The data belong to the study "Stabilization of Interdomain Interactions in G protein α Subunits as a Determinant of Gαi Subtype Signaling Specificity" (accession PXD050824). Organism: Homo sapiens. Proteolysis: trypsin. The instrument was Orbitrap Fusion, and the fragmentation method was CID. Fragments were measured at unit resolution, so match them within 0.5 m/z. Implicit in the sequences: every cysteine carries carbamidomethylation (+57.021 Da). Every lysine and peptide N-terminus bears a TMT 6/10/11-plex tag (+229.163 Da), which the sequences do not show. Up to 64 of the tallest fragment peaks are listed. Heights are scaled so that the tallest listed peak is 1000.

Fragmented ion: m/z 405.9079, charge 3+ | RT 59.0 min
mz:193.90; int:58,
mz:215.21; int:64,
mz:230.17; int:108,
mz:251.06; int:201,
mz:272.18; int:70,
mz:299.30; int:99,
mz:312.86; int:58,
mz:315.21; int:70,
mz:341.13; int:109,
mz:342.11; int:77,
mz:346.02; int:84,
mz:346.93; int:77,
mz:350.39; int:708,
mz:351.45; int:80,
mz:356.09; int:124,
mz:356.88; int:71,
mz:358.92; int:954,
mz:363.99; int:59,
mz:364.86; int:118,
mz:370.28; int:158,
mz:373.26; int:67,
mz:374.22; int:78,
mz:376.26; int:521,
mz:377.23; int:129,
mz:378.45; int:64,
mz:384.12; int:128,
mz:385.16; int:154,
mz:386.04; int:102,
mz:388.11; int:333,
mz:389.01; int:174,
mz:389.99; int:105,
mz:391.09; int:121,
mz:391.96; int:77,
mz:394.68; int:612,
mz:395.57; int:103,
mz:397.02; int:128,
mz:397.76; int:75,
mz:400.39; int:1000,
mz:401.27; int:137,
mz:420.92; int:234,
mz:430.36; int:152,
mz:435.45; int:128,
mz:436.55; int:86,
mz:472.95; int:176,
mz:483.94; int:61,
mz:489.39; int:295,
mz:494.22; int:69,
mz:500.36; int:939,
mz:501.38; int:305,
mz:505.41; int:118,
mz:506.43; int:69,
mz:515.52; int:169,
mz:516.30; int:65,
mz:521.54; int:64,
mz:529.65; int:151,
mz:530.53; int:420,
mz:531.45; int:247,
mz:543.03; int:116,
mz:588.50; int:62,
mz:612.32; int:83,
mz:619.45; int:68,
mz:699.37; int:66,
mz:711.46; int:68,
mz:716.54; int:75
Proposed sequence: GNVPNEK
Conf.: 98%
Modified residues: only the fixed ones | Calculated monoisotopic mass: 1214.7025 Da | Precursor mass error: -0.5 ppm | Intensity explained: 30% | Bonds covered: 4 of 6 | Protein match: Protein ITPRID2 (ITPRID2, P28290) | Organism: Homo sapiens | Observed mass: 1214.702 Da | Stretches of unproven order: G1-V3
Labelled peaks:
299.30,b4++
358.92,y4++
373.26,a2
376.26,y1
377.23,y1 isotope
420.92,b6++
500.36,b3
501.38,b3 isotope
505.41,y2
619.45,y3
711.46,b5
716.54,y4